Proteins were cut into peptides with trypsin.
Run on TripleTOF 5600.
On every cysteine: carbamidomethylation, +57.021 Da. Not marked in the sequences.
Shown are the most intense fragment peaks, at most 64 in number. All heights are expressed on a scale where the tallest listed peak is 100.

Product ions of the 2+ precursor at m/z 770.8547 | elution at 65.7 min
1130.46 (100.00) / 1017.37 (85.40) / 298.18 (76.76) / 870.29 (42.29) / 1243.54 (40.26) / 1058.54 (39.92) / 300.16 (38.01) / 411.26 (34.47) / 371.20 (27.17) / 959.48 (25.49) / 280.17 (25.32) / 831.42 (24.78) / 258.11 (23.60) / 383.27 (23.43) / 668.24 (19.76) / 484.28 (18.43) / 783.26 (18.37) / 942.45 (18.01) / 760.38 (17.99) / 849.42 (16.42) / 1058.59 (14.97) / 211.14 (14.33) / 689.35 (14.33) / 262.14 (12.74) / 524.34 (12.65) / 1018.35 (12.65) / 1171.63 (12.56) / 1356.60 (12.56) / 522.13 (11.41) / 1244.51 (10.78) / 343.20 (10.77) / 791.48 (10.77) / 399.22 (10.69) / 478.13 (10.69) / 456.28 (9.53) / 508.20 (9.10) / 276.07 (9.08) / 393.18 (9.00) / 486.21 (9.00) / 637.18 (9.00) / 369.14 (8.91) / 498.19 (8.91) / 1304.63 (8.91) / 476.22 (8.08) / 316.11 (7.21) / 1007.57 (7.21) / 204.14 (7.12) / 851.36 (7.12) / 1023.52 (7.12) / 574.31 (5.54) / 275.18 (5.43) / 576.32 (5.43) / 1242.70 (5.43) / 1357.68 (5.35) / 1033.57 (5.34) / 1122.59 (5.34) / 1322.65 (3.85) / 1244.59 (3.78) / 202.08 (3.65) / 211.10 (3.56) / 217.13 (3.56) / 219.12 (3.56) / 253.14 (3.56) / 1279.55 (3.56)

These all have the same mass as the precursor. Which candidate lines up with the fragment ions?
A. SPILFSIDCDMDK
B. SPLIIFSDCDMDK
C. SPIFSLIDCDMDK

Option B, SPLIIFSDCDMDK.

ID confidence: 99%
Explained peaks:
262.14	y2
276.07	int DC
280.17	b3-H2O
298.18	b3
393.18	y3
411.26	b4
478.13	int SDCD
508.20	y4
522.13	int DCDM
524.34	b5
668.24	y5
783.26	y6
870.29	y7
1017.37	y8
1130.46	y9
1243.54	y10
1279.55	b11
1356.60	y11